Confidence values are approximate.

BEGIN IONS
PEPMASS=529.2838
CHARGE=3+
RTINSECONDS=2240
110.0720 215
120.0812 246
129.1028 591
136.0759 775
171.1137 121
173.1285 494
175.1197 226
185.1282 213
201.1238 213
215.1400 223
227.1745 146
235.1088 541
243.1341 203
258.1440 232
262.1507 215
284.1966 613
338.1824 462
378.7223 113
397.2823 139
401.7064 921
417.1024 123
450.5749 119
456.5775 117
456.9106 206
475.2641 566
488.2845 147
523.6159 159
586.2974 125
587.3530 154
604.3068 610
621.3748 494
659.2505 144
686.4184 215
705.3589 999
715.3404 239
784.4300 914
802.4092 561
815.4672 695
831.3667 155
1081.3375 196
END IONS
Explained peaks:
| m/z | ion |
|---|---|
| 110.0720 | imm. H |
| 136.0759 | imm. Y |
| 171.1137 | int LG |
| 173.1285 | a2 |
| 175.1197 | y1 |
| 201.1238 | b2 |
| 227.1745 | int LL |
| 262.1507 | y2 |
| 284.1966 | int LLG |
| 338.1824 | b3 |
| 401.7064 | y7^2 |
| 475.2641 | y4 |
| 586.2974 | y5-H2O |
| 604.3068 | y5 |
| 621.3748 | b6 |
| 705.3589 | y6 |
| 784.4300 | b7 |
| 802.4092 | y7 |
Candidate peptides:
1. VTHLLGYPTQ(+0.98)NVSR, secure, 98%
Modifications: deamidation on Q10; Chemical formula: C70H112N20O22; Residues whose order the peaks leave open: V1-T2, L4-G6, N11-V12

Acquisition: Sample: Homo sapiens. The peptides result from digestion with trypsin. Fragmentation by HCD.